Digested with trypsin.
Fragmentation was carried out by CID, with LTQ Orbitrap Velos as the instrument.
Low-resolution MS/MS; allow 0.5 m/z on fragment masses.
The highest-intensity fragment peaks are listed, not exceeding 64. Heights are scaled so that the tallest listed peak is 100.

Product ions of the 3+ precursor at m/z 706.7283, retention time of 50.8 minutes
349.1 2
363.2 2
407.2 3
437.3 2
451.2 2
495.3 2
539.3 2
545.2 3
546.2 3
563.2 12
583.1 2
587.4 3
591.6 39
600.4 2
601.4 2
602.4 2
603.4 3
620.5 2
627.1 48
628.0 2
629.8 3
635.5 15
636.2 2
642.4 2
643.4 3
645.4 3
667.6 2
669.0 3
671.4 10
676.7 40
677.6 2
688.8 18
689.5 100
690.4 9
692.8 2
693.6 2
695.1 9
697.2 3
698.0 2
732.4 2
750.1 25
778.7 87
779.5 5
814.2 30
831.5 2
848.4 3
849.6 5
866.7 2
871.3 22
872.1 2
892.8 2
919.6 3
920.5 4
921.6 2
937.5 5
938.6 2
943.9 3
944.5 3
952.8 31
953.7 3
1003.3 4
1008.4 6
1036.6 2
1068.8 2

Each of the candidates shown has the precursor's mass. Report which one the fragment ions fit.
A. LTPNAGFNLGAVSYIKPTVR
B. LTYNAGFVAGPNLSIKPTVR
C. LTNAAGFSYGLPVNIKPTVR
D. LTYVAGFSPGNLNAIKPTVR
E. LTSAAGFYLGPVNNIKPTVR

B; LTYNAGFVAGPNLSIKPTVR. Compare the matched b and y ions: 4 for A, 15 for B, 4 for C, 7 for D and 4 for E.

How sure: very strong, 99%
Annotated peaks: 563.2 -> b5 or y10(2+); 591.6 -> y11(2+); 627.1 -> y12(2+); 635.5 -> y18(3+); 676.7 -> y13(2+); 750.1 -> y14(2+); 778.7 -> y15(2+); 814.2 -> y16(2+); 848.4 -> b8-H2O; 871.3 -> y17(2+); 920.5 -> b9-NH3; 921.6 -> b9-NH3+i; 937.5 -> b9; 938.6 -> b9+i; 952.8 -> y18(2+)